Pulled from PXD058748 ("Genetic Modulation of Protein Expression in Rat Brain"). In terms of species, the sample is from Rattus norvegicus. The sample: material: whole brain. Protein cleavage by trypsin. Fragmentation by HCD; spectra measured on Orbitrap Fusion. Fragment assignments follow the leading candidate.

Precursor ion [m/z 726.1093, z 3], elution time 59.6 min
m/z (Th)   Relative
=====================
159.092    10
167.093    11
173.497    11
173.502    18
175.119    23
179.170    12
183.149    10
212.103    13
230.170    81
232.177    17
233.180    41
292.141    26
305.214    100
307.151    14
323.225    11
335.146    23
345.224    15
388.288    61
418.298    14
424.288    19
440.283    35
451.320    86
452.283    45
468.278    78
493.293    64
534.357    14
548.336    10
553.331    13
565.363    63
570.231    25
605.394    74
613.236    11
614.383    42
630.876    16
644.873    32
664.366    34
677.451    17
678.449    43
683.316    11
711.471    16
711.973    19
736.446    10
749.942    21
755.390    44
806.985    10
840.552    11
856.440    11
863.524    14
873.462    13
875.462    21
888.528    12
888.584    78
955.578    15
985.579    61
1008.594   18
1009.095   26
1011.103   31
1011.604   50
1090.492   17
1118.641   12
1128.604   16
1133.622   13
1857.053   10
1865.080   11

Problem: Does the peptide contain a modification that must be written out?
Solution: Yes: a TMTpro tag on the N-terminus, a TMTpro tag on K6 and a TMTpro tag on K11.

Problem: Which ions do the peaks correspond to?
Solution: 451.320 y1, 565.363 y2, 678.449 y3, 888.584 y5, 711.471 y7^2+, 452.283 b1, 553.331 b2, 755.390 b4, 856.440 b5, 644.873 b6^2+, 749.942 b8^2+, 548.336 y2-NH3, 424.288 a1, 305.214 tag ion, 711.973 y7^2+ 13C

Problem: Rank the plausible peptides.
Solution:
  (+304.21)-FTSDTK(+304.21)PIINK(+304.21) (0.99)